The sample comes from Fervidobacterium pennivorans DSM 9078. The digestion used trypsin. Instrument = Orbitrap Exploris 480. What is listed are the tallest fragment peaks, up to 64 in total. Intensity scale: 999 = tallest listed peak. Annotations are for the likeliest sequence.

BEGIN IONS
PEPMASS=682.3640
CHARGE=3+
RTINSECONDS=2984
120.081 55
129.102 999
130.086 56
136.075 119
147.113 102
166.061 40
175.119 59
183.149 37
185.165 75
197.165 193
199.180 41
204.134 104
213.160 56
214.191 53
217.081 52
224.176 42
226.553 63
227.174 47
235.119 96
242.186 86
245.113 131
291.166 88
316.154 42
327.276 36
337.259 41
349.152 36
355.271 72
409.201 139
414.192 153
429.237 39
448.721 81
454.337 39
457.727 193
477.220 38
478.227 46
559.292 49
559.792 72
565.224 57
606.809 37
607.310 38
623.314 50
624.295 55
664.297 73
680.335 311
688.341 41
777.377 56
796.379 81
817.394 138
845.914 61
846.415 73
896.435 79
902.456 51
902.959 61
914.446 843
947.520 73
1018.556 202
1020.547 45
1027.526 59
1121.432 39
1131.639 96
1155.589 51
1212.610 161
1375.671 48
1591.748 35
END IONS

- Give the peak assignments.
  m/z 129.102: y(1)-H2O
m/z 914.446: y(10)
m/z 680.335: y(8)
m/z 1018.556: b(10)
m/z 457.727: y(10)(2+)
m/z 1212.610: y(14)
m/z 409.201: y(9)(2+)
m/z 817.394: y(9)
m/z 136.075: immonium Y
m/z 204.134: y(2)
m/z 147.113: y(1)
m/z 1131.639: b(11)
m/z 235.119: int PH
m/z 291.166: y(3)
m/z 242.186: b(2)
m/z 448.721: y(10)-H2O(2+)
m/z 796.379: y(17)(2+)
m/z 896.435: y(10)-H2O
m/z 185.165: int IV-CO
m/z 947.520: b(9)
m/z 846.415: y(18)(2+) 13C
m/z 355.271: b(3)
m/z 845.914: y(18)(2+)
m/z 902.959: y(19)(2+) 13C
m/z 1027.526: y(11)
m/z 130.086: y(1)-NH3
m/z 213.160: int IV
m/z 120.081: immonium F
m/z 214.191: a(2)
m/z 217.081: int DT
m/z 1155.589: y(13)
m/z 902.456: y(19)(2+)
m/z 623.314: y(7)
m/z 1375.671: y(15)
m/z 227.174: int II
m/z 224.176: b(2)-H2O
m/z 688.341: y(15)(2+)
m/z 337.259: b(3)-H2O
m/z 199.180: int II-CO
m/z 454.337: b(4)
m/z 429.237: int IVDT
m/z 607.310: y(14)(2+) 13C
m/z 477.220: int PHGGGA
m/z 606.809: y(14)(2+)
m/z 349.152: int YGGA
m/z 327.276: a(3)
m/z 1591.748: y(17)

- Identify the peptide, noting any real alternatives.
  KIIVDTYGGAIPHGGGAFSGK
Confidence: 99%

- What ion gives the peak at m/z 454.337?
  m/z 454.337 is b(4): the first 4 residues (KIIV), charge 1+.